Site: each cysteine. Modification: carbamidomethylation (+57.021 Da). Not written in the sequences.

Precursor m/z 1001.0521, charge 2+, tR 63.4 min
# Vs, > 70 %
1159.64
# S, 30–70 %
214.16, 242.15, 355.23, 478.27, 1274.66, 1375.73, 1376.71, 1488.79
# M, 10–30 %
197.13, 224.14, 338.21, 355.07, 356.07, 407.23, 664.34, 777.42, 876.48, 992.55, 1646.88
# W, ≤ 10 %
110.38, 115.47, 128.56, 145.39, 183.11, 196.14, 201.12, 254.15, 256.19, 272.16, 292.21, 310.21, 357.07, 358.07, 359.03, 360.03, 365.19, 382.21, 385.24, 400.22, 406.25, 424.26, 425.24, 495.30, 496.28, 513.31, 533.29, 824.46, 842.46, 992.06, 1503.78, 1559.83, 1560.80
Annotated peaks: 1159.64 = y11, 1375.73 = y13, 355.23 = b3, 242.15 = b2, 1274.66 = y12, 1488.79 = y14, 214.16 = a2, 338.21 = b3-NH3, 664.34 = y6, 992.55 = precursor-NH3^2, 777.42 = y7, 876.48 = y8, 1646.88 = y16, 224.14 = b2-H2O, 495.30 = b5-H2O, 272.16 = int(LSA), 1559.83 = y15, 824.46 = b8-H2O, 496.28 = b5-NH3, 513.31 = b5, 533.29 = y5, 842.46 = b8, 992.06 = precursor-H2O^2, 424.26 = b4-H2O, 385.24 = int(LLSA), 425.24 = b4-NH3, 254.15 = int(LSA-H2O), 183.11 = int(LS-H2O), 201.12 = int(LS)
Proposed sequence: QLLSALTDPSVVIMADSLK
Estimated confidence: 0.99
Elemental formula: C88H153N21O29S; Share of listed intensity explained: 71%; Protein: Oxysterol-binding protein-related protein 5 (OSBPL5, Q9H0X9); Residues: 116-134; Protein's organism: Homo sapiens; Observed mass: 2000.090 Da

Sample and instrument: organism=Homo sapiens. Peptides were generated by digestion with trypsin. MS/MS fragmentation: HCD.